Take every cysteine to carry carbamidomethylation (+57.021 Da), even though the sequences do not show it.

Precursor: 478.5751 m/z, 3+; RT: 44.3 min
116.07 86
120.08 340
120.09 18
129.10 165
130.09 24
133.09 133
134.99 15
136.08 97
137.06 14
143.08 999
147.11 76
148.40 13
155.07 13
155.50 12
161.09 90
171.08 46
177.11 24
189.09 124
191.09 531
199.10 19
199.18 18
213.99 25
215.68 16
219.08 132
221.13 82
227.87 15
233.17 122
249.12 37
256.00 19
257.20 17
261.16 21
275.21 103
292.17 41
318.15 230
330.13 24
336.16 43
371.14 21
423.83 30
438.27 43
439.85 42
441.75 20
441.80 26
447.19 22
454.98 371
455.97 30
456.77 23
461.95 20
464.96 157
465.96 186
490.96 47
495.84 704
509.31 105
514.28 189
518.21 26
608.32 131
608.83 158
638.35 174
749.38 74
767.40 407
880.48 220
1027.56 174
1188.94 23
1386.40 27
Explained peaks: {"y1+": 147.11, "y2+": 275.21, "y3+": 438.27, "y4+": 509.31, "y5+": 638.35, "y6+": 767.40, "y7+": 880.48, "y8+": 1027.56, "y8++": 514.28, "y10++": 608.32, "b2+": 219.08, "y1-H2O+": 129.10, "y1-NH3+": 130.09, "y2-H2O+": 257.20, "y6-H2O+": 749.38, "a2+": 191.09, "internal-STF-H2O": 318.15, "internal-EEA": 330.13, "internal-STF": 336.16, "immonium F": 120.08, "immonium Y": 136.08, "y10++ isotope": 608.83}
Proposed sequence: SMSTFIEEAYKK
Probability: 99%
Chemical formula: C64H100N14O21S
Calculated monoisotopic mass: 1432.6908 Da
Mass error: +8.8 ppm
Protein: Centromere protein Q (CENPQ, Q7L2Z9)
Location: 253-264
Species: Homo sapiens
Neutral mass: 1432.703 Da
Residues the ladder does not order: S1-M2, S3-T4

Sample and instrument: The sample is from Homo sapiens. Digested with trypsin. Fragmentation was carried out by HCD.